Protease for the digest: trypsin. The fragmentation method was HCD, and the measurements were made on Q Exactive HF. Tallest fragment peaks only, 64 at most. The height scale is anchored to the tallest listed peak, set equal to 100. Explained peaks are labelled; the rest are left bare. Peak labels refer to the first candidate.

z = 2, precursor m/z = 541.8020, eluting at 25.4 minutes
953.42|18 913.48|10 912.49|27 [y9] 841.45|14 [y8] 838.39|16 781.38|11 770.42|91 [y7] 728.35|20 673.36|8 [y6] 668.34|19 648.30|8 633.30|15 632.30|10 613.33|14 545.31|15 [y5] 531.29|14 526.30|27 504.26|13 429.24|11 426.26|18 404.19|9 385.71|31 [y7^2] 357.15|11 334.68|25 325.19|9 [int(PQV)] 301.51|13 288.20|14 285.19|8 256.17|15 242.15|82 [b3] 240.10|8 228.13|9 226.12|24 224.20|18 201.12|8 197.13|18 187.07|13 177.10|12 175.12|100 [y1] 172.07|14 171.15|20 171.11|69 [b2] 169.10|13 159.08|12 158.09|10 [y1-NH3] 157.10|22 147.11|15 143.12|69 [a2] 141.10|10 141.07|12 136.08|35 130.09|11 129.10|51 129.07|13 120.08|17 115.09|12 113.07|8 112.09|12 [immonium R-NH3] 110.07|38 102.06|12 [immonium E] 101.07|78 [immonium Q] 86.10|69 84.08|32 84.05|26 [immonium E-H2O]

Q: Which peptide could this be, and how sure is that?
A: AVAAPQVEAAR
Posterior probability: 99%
Other contenders: n/a

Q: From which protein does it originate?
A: Asparagine synthase-related protein (OGH68_17260, A0ABY6ILA5), residues 224 to 234.